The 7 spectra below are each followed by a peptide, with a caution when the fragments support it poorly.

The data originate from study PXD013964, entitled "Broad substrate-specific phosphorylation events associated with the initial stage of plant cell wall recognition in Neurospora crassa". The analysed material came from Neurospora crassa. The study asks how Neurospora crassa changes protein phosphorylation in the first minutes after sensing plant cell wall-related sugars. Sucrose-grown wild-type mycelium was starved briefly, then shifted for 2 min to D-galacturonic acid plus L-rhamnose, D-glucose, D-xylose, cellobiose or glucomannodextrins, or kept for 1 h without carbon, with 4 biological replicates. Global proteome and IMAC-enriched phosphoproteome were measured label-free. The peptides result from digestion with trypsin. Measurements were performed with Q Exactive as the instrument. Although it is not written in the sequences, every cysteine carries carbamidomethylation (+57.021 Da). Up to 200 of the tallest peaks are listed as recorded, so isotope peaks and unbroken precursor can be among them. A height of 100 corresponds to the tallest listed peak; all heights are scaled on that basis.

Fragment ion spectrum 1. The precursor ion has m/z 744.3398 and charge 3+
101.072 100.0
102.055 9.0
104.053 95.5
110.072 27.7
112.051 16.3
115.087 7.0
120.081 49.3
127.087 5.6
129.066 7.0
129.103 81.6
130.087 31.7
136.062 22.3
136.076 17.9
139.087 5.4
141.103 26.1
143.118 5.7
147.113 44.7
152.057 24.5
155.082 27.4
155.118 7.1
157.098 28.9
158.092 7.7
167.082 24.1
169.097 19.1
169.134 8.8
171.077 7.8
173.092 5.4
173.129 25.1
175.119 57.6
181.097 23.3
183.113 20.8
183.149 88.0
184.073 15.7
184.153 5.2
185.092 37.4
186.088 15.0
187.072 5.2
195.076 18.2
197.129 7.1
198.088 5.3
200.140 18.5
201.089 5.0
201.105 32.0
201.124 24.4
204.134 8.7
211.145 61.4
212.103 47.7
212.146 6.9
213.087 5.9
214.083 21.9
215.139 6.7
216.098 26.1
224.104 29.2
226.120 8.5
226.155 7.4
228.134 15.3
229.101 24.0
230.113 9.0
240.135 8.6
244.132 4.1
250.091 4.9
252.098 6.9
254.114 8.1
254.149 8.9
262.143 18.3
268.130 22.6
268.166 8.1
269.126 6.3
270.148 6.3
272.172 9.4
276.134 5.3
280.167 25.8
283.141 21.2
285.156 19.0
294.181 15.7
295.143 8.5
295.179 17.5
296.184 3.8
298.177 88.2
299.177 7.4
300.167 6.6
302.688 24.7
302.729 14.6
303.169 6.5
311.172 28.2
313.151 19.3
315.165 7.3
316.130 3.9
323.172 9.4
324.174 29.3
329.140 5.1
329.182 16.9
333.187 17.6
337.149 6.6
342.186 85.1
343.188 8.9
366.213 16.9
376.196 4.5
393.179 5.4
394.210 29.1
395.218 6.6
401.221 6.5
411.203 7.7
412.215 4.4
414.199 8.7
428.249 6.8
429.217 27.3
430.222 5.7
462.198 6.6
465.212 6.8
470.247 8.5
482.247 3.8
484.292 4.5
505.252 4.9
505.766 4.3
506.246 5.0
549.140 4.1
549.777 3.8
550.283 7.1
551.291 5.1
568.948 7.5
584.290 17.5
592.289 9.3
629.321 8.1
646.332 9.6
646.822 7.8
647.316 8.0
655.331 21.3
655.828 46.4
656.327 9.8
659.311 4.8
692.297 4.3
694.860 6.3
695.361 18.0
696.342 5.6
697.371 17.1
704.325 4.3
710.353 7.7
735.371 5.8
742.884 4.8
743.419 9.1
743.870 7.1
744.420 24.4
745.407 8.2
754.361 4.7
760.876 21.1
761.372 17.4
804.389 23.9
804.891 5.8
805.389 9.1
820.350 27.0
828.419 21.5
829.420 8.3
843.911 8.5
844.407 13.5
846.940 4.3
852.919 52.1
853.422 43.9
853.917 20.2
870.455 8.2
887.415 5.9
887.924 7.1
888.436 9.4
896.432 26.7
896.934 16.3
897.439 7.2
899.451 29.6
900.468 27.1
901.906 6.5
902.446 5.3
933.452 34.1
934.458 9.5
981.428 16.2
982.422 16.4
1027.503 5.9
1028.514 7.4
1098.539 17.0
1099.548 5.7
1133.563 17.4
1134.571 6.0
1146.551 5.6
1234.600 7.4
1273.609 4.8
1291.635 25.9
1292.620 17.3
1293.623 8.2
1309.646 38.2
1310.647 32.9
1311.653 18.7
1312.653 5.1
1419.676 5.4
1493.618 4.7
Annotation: 147.113 = y1+ | 262.143 = y2+ | 393.179 = y3+ | 901.906 = y16++ | 229.101 = b2+ | 342.186 = b3+ | 429.217 = b4+ | 129.103 = y1-H2O+ | 130.087 = y1-NH3+ | 244.132 = y2-H2O+ | 462.198 = y4-H3PO4+ | 933.452 = y8-H3PO4+ | 1133.563 = y10-H3PO4+ | 1291.635 = y12-H3PO4+ | 710.353 = y13-H3PO4++ | 760.876 = y14-H3PO4++ | 804.389 = y15-H3PO4++ | 852.919 = y16-H3PO4++ | 896.432 = y17-H3PO4++ | 324.174 = b3-H2O+ | 411.203 = b4-H2O+ | 696.342 = b7-H2O+ | 201.105 = a2+ | 401.221 = a4+ | 280.167 = int PLS-H2O | 298.177 = int PLS | 414.199 = int PSTQ | 101.072 = imm(Q) | 104.053 = imm(M) | 299.177 = int PLS iso1 | 343.188 = b3+ iso1 | 430.222 = b4+ iso1 | 761.372 = y14-H3PO4++ iso1 | 804.891 = y15-H3PO4++ iso1 | 805.389 = y15-H3PO4++ iso2 | 853.422 = y16-H3PO4++ iso1 | 853.917 = y16-H3PO4++ iso2 | 896.934 = y17-H3PO4++ iso1 | 897.439 = y17-H3PO4++ iso2 | 934.458 = y8-H3PO4+ iso1 | 1134.571 = y10-H3PO4+ iso1
Ranked matches:
- MPLSPSTQGTSIISRDS[Phospho]MDK 55%
- MPLSPSTQGTSIIS[Phospho]RDSMDK 30%
- MPLSPST[Phospho]QGTSIISRDSMDK 10%

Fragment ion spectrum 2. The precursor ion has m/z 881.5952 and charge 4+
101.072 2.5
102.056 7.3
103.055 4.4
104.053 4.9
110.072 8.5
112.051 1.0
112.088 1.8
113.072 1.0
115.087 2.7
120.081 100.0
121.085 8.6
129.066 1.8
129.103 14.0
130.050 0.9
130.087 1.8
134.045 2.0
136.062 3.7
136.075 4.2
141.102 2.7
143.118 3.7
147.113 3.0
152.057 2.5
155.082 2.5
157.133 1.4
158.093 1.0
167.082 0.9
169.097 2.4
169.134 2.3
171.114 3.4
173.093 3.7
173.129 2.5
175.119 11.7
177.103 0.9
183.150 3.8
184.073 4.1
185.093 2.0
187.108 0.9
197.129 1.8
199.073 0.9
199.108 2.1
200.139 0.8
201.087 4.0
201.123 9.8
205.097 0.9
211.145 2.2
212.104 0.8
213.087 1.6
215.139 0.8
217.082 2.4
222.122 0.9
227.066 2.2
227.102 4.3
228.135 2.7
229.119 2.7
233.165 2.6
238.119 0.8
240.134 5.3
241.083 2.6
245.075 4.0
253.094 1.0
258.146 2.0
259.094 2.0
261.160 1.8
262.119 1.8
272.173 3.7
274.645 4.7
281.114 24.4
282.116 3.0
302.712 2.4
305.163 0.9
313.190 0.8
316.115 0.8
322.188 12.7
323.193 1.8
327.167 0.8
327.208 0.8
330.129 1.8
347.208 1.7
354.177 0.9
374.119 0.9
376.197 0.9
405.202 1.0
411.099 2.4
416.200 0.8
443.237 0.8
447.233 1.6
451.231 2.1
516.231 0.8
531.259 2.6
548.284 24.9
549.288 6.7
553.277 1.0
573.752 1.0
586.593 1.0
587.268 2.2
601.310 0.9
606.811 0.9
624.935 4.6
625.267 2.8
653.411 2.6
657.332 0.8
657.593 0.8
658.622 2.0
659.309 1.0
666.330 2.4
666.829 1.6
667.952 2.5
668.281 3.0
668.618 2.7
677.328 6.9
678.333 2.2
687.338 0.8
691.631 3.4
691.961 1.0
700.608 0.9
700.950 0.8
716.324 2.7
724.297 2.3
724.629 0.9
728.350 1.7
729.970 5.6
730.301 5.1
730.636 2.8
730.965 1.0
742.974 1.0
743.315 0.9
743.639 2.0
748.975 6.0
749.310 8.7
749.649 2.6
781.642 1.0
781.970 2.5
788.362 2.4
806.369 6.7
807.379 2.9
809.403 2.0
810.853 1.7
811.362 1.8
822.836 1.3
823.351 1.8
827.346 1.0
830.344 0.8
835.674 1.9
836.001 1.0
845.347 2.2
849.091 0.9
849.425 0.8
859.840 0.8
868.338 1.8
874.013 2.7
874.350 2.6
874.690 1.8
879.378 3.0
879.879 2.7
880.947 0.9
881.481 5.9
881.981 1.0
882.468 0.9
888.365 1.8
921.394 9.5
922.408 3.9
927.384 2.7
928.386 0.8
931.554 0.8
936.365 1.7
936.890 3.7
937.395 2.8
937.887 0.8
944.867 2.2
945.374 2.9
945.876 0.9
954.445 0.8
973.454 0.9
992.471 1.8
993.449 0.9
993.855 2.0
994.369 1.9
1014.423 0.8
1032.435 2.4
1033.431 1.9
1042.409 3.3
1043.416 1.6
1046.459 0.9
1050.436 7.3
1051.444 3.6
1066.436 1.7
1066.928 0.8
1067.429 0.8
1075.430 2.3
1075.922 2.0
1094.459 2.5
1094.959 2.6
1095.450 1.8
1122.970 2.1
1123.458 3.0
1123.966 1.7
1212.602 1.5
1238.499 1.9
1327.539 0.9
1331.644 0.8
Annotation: 175.119 = y1+ | 322.188 = y2+ | 451.231 = y3+ | 548.284 = y4+ | 274.645 = y4++ | 677.328 = y5+ | 806.369 = y6+ | 921.394 = y7+ | 1050.436 = y8+ | 1238.499 = y10+ | 229.119 = b2+ | 859.840 = b14++ | 657.593 = b16+++ | 700.608 = b17+++ | 724.297 = b18+++ | 781.642 = b20+++ | 868.338 = b22+++ | 158.093 = y1-NH3+ | 305.163 = y2-NH3+ | 531.259 = y4-NH3+ | 659.309 = y5-H2O+ | 788.362 = y6-H2O+ | 1032.435 = y8-H2O+ | 927.384 = b8-H3PO4+ | 1042.409 = b9-H3PO4+ | 1327.539 = b12-H3PO4+ | 810.853 = b14-H3PO4++ | 879.378 = b15-H3PO4++ | 936.890 = b16-H3PO4++ | 1094.459 = b19-H3PO4++ | 1122.970 = b20-H3PO4++ | 201.123 = a2+ | 143.118 = int VA-CO | 171.114 = int VA | 173.093 = int EA-CO | 199.108 = int EP-CO | 200.139 = int LN-CO | 201.087 = int EA | 217.082 = int ED-CO | 227.066 = int ED-H2O | 227.102 = int EP | 228.135 = int LN | 241.083 = int EE-H2O | 245.075 = int ED | 253.094 = int HD | 259.094 = int EE | 316.115 = int DEA | 330.129 = int DDV | 374.119 = int EDE | 102.056 = imm(E) | 104.053 = imm(M) | 110.072 = imm(H) | 112.088 = imm(R-NH3) | 120.081 = imm(F) | 121.085 = imm(F) iso1 | 323.193 = y2+ iso1 | 549.288 = y4+ iso1 | 678.333 = y5+ iso1 | 724.629 = b18+++ iso1 | 781.970 = b20+++ iso1 | 807.379 = y6+ iso1 | 811.362 = b14-H3PO4++ iso1 | 879.879 = b15-H3PO4++ iso1 | 928.386 = b8-H3PO4+ iso1 | 937.395 = b16-H3PO4++ iso1 | 1033.431 = y8-H2O+ iso1 | 1043.416 = b9-H3PO4+ iso1 | 1051.444 = y8+ iso1 | 1094.959 = b19-H3PO4++ iso1
Ranked matches:
- DLNS[Phospho]DREDDVADRHHDEADGMEDEEPEFR 99%
Modified residues: phosphorylation on S4 | Calculated mass: 3522.3539 Da | Backbone bonds with an ion: 15 of 28 | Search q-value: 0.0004

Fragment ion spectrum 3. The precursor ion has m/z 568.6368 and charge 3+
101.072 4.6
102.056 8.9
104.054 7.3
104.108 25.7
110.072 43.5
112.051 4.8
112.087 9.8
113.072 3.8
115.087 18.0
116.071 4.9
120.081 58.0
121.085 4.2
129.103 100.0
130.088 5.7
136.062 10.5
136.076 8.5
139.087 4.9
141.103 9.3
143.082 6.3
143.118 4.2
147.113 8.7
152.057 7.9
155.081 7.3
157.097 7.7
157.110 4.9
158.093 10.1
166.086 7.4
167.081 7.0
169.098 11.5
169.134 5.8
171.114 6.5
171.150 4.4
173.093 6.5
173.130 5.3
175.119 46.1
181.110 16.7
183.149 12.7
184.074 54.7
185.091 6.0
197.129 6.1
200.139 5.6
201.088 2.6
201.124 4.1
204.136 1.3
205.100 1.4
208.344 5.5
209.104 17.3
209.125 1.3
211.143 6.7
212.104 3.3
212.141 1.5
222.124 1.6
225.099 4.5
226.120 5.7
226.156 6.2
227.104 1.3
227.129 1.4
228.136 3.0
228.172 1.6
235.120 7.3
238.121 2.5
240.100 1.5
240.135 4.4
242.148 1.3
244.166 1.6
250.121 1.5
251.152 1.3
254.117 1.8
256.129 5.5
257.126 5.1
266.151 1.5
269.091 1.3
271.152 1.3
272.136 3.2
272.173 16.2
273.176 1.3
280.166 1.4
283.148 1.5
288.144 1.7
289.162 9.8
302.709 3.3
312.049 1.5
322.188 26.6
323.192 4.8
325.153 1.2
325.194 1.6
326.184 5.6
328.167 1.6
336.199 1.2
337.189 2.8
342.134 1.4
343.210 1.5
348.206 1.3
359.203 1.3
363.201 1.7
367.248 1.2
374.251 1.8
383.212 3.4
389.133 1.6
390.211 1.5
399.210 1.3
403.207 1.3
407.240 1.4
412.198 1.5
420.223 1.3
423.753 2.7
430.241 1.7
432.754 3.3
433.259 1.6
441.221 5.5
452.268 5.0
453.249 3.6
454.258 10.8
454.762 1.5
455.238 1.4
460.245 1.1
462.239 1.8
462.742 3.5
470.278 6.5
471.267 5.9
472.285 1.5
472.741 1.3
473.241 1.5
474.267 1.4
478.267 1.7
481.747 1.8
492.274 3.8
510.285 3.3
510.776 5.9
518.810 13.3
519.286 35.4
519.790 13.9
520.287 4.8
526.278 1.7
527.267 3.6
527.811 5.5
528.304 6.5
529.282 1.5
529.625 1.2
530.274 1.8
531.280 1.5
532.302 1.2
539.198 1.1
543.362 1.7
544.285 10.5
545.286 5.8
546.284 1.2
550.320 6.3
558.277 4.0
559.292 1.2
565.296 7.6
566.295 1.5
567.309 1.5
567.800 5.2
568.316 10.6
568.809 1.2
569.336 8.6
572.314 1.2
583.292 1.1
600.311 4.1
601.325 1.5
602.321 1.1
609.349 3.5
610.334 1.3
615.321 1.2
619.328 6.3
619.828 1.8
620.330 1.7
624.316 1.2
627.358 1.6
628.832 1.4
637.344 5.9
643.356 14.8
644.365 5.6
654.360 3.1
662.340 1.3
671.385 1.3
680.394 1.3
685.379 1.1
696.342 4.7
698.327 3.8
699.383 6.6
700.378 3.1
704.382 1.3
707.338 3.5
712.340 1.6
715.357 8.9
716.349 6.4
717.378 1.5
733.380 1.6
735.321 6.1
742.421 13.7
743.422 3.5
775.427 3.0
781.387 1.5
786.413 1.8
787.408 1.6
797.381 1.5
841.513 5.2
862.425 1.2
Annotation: 175.119 = y1+ | 343.210 = y3+ | 430.241 = y4+ | 544.285 = y5+ | 643.356 = y6+ | 742.421 = y7+ | 539.198 = b4+ | 735.321 = b6+ | 481.747 = b8++ | 157.110 = y1-H2O+ | 158.093 = y1-NH3+ | 326.184 = y3-NH3+ | 526.278 = y5-H2O+ | 363.201 = y7-NH3++ | 441.221 = b4-H3PO4+ | 637.344 = b6-H3PO4+ | 432.754 = b8-H3PO4++ | 472.741 = b8-H2O++ | 628.832 = b11-H2O++ | 112.087 = imm(R-NH3) | 433.259 = b8-H3PO4++ iso1 | 473.241 = b8-H2O++ iso1 | 545.286 = y5+ iso1 | 546.284 = y5+ iso2 | 644.365 = y6+ iso1 | 743.422 = y7+ iso1
Ranked matches:
- TNRS[Phospho]PVKVVVNSPAR 65%
- T[Phospho]NRSPVKVVVNSPAR 25%

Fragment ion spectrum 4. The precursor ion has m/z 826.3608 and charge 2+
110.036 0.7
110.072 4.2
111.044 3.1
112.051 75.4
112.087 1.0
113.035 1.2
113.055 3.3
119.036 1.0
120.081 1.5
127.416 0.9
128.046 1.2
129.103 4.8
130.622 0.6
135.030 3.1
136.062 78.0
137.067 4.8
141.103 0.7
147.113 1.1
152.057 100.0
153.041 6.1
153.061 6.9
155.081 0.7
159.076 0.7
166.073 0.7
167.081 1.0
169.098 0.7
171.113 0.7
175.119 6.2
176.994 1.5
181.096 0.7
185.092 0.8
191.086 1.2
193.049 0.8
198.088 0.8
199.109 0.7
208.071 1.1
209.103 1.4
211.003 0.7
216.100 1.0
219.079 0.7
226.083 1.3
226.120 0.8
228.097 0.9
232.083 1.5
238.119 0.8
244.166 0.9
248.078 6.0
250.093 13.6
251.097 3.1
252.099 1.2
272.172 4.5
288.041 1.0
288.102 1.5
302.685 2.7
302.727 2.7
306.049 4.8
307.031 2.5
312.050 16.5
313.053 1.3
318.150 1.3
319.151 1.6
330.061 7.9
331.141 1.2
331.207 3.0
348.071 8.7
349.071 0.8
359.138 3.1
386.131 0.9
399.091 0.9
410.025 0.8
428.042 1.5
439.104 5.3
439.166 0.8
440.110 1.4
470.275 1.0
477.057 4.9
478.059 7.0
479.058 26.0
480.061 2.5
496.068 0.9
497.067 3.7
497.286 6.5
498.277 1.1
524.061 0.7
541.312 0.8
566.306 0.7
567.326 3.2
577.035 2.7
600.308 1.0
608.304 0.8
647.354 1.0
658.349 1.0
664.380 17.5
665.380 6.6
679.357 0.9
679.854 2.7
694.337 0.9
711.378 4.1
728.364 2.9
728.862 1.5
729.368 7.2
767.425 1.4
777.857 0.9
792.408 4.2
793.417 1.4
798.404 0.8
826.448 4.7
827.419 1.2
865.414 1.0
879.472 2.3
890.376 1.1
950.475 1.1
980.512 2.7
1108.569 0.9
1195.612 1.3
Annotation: 175.119 = y1+ | 272.172 = y2+ | 470.275 = y4+ | 567.326 = y5+ | 664.380 = y6+ | 879.472 = y8+ | 980.512 = y9+ | 1108.569 = y10+ | 1195.612 = y11+ | 647.354 = y6-NH3+ | 288.102 = b3-H3PO4+ | 359.138 = b4-H3PO4+ | 439.104 = b4-H2O+ | 890.376 = b9-H3PO4+ | 112.087 = imm(R-NH3) | 440.110 = b4-H2O+ iso1 | 665.380 = y6+ iso1
Ranked matches:
- S[Phospho]MSASQTSQPPPTPR 70%
- SMS[Phospho]ASQTSQPPPTPR 20%

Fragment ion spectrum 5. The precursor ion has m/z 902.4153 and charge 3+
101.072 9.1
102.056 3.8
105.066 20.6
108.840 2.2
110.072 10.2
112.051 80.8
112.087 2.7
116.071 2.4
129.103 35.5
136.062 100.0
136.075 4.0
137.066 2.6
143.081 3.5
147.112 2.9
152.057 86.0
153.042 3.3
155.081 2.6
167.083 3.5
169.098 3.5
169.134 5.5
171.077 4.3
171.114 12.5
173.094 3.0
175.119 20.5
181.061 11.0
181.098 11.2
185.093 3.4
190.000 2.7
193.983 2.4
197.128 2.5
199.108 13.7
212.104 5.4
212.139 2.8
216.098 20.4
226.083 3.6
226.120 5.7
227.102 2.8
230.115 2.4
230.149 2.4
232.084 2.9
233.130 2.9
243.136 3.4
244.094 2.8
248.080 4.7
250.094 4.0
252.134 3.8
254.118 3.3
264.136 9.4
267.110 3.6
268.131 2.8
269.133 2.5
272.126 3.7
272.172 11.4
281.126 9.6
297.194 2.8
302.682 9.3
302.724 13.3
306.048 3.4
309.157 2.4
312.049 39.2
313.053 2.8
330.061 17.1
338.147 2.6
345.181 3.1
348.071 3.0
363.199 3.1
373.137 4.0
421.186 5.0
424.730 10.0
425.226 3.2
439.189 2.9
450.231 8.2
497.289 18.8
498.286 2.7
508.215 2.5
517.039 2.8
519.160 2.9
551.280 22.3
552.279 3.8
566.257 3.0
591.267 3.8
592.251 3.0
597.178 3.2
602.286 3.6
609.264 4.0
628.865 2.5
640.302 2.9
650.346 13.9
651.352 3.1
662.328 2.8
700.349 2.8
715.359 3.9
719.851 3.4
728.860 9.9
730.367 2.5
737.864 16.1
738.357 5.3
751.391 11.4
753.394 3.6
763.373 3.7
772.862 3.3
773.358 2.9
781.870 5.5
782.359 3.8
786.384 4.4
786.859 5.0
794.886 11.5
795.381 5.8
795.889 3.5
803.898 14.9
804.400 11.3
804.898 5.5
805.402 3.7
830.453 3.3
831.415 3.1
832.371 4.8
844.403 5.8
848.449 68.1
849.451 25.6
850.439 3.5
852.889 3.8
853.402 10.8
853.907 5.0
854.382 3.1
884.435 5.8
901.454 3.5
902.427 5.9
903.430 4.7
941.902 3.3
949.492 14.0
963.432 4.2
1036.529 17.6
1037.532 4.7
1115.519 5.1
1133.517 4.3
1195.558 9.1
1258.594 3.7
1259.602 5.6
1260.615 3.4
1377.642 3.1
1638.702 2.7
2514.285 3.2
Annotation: 175.119 = y1+ | 363.199 = y3+ | 450.231 = y4+ | 551.280 = y5+ | 650.346 = y6+ | 751.391 = y7+ | 848.449 = y8+ | 424.730 = y8++ | 949.492 = y9+ | 1036.529 = y10+ | 786.859 = y16++ | 230.149 = b2+ | 345.181 = b3+ | 173.094 = b3++ | 602.286 = b6+ | 715.359 = b7+ | 844.403 = b8+ | 1133.517 = b11+ | 830.453 = y8-H2O+ | 831.415 = y8-NH3+ | 1377.642 = y15-H3PO4+ | 737.864 = y16-H3PO4++ | 212.139 = b2-H2O+ | 1115.519 = b11-H2O+ | 212.104 = int PGG | 244.094 = int DGA | 373.137 = int DGAE | 102.056 = imm(E) | 112.087 = imm(R-NH3) | 552.279 = y5+ iso1 | 651.352 = y6+ iso1 | 849.451 = y8+ iso1 | 1037.532 = y10+ iso1
Ranked matches:
- TKDGAEIETSTPGGS[Phospho]GTSTPTVTSSTR 55%
- TKDGAEIETSTPGGSGT[Phospho]STPTVTSSTR 35%

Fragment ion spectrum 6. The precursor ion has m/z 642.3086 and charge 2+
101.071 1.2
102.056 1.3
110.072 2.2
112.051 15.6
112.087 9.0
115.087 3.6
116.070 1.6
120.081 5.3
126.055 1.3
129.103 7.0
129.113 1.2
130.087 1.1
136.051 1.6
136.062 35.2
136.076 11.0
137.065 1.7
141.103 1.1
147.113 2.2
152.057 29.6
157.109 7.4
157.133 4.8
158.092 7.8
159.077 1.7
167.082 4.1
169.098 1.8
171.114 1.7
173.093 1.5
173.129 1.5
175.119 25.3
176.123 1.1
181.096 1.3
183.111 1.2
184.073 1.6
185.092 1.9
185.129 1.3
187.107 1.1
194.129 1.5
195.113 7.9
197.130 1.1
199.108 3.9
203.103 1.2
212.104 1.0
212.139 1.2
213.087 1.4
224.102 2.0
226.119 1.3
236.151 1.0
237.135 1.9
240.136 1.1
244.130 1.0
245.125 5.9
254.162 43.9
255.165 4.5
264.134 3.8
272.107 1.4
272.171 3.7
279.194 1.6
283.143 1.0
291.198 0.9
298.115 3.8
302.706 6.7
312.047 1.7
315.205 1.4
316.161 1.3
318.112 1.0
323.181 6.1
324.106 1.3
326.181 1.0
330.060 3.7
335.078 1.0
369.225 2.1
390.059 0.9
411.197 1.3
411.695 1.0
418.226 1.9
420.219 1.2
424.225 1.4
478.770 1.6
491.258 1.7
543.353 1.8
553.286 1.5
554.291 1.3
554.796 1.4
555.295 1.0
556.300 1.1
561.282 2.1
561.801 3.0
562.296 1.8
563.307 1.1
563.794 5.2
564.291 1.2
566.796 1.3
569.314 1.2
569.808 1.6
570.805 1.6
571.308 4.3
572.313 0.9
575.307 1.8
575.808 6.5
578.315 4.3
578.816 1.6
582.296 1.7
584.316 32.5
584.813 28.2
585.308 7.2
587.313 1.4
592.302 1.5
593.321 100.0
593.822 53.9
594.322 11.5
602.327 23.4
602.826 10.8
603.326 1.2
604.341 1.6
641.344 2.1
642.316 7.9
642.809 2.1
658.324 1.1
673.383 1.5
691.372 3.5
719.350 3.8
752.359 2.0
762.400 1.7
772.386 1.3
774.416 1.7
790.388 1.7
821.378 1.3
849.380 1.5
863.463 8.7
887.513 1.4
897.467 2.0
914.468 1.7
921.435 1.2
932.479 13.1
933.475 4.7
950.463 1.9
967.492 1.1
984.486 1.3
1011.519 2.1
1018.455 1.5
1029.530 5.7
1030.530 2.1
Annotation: 175.119 = y1+ | 420.219 = y4+ | 491.258 = y5+ | 604.341 = y6+ | 691.372 = y7+ | 762.400 = y8+ | 863.463 = y9+ | 254.162 = b2+ | 157.109 = y1-H2O+ | 158.092 = y1-NH3+ | 245.125 = y2-NH3+ | 316.161 = y3-NH3+ | 587.313 = y6-NH3+ | 932.479 = y10-H3PO4+ | 1029.530 = y11-H3PO4+ | 236.151 = b2-H2O+ | 237.135 = b2-NH3+ | 323.181 = b3-H3PO4+ | 424.225 = b4-H3PO4+ | 582.296 = b6-H3PO4+ | 1011.519 = b11-H3PO4+ | 129.113 = a1+ | 593.321 = p-H3PO4++ | 157.133 = int IA-CO | 159.077 = int AS | 173.093 = int TA | 185.129 = int IA | 112.087 = imm(R-NH3) | 176.123 = y1+ iso1 | 255.165 = b2+ iso1 | 593.822 = p-H3PO4++ iso1 | 594.322 = p-H3PO4++ iso2 | 933.475 = y10-H3PO4+ iso1 | 1030.530 = y11-H3PO4+ iso1
Ranked matches:
- RPS[Phospho]TASIASASR 98%
Modified residues: phosphorylation on S3 | Calculated mass: 1282.6031 Da | Backbone bonds with an ion: 8 of 11 | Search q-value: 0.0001

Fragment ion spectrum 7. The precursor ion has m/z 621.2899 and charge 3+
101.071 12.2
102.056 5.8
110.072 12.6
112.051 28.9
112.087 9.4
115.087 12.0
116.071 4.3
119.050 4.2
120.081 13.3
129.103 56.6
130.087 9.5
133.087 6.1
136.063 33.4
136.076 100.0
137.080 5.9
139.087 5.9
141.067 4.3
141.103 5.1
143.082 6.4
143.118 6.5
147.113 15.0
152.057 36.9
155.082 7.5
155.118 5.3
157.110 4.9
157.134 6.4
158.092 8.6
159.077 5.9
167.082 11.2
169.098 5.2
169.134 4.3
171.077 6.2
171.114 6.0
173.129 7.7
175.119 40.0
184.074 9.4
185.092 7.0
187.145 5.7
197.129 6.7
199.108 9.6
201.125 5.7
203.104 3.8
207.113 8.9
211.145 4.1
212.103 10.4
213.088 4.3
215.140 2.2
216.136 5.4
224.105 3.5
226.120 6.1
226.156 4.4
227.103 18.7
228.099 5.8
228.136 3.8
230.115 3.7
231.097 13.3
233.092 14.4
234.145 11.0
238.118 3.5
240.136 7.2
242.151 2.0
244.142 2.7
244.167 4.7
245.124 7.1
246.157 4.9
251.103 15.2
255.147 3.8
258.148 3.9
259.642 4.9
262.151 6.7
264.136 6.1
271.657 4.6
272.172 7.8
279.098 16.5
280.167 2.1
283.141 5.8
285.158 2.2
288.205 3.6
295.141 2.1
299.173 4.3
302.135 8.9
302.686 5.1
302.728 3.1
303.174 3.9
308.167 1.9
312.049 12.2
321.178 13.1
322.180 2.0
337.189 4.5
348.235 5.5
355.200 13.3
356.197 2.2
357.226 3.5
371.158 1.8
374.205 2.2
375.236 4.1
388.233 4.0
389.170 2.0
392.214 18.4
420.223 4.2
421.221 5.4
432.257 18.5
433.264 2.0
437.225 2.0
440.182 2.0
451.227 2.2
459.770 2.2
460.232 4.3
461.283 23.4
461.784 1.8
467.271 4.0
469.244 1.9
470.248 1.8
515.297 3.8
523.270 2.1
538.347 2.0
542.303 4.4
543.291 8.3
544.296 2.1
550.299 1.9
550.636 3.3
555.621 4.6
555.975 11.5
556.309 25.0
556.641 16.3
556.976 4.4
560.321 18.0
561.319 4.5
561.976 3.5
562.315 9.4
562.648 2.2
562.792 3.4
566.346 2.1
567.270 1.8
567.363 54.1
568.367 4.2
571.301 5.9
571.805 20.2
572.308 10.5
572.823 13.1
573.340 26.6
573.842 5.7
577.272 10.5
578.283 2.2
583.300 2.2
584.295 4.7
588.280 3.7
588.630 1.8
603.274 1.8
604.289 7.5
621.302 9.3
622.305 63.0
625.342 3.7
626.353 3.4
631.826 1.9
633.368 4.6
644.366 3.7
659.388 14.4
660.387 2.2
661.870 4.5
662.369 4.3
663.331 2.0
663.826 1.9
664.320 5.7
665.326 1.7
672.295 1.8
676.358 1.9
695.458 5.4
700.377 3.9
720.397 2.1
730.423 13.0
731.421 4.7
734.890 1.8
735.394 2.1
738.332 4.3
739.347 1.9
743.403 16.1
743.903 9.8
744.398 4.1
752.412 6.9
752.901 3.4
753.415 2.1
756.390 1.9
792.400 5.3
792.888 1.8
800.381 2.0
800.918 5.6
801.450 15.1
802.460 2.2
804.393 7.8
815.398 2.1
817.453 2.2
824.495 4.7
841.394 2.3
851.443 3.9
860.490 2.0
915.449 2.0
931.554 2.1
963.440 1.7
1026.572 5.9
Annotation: 175.119 = y1+ | 262.151 = y2+ | 375.236 = y3+ | 432.257 = y4+ | 560.321 = y5+ | 659.388 = y6+ | 730.423 = y7+ | 801.450 = y8+ | 1026.572 = y10+ | 792.400 = y14++ | 279.098 = b2+ | 157.110 = y1-H2O+ | 158.092 = y1-NH3+ | 244.142 = y2-H2O+ | 245.124 = y2-NH3+ | 357.226 = y3-H2O+ | 542.303 = y5-H2O+ | 543.291 = y5-NH3+ | 271.657 = y5-H2O++ | 588.280 = y11-H2O++ | 626.353 = y12-H3PO4++ | 661.870 = y13-H3PO4++ | 743.403 = y14-H3PO4++ | 800.918 = y15-H3PO4++ | 841.394 = y15-NH3++ | 738.332 = b6-H3PO4+ | 963.440 = b8-H3PO4+ | 251.103 = a2+ | 588.630 = p-H3PO4+++ | 242.151 = int AAV | 285.158 = int VQG | 299.173 = int AVQ | 101.071 = imm(Q) | 112.087 = imm(R-NH3) | 136.076 = imm(Y) | 137.080 = imm(Y) iso1 | 433.264 = y4+ iso1 | 544.296 = y5-NH3+ iso1 | 561.319 = y5+ iso1 | 660.387 = y6+ iso1 | 662.369 = y13-H3PO4++ iso1 | 731.421 = y7+ iso1 | 743.903 = y14-H3PO4++ iso1 | 744.398 = y14-H3PO4++ iso2 | 802.460 = y8+ iso1
Ranked matches:
- YDYARS[Phospho]PQAAVQGISR 99%
Modified residues: phosphorylation on S6 | Calculated mass: 1860.8520 Da | Backbone bonds with an ion: 10 of 15